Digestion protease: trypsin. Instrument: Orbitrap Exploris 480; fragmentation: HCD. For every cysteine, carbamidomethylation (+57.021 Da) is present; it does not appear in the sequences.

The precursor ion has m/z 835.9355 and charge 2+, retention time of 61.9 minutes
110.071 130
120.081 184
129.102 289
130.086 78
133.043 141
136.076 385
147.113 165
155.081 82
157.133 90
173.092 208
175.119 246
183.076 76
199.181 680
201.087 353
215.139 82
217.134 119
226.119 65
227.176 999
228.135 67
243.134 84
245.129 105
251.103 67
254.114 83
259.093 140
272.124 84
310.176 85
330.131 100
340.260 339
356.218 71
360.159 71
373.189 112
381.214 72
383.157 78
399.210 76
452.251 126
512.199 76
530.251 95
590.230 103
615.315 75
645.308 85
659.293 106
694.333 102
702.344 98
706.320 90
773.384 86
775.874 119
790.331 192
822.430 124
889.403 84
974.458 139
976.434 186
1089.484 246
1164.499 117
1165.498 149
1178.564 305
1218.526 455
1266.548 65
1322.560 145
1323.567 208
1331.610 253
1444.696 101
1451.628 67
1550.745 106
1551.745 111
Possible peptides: {"LLLIEDSNASYAAYK": "confident"}
Mods: none; Formula: C76H119N17O25; Error: +0.1 ppm; Explained intensity: 49%; Bonds covered: 12 of 14; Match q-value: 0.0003; Observed mass: 1669.856 Da
Ion assignments: {"129.10": "y1-H2O+", "130.09": "y1-NH3+", "136.08": "Imm-Y", "147.11": "y1+", "199.18": "a2+", "215.14": "IE-CO internal", "227.18": "b2+", "243.13": "IE internal", "251.10": "SY internal", "310.18": "y2+", "340.26": "b3+", "356.22": "LIE internal", "381.21": "y3+", "452.25": "y4+", "615.32": "y5+", "702.34": "y6+", "773.38": "y7+", "974.46": "y9+", "1089.48": "y10+", "1218.53": "y11+", "1331.61": "y12+", "1444.70": "y13+"}
Probably co-isolated: EAAEEMLDYQGTGMSVMEMSHR [z=3] - y1+ 175.12, b2+ 201.09, b3+ 272.12, y3+ 399.21, y4+ 530.25, y5+ 659.29, y6+ 790.33, y7+ 889.40, y8+ 976.43, y10+ 1164.50, y12+ 1322.56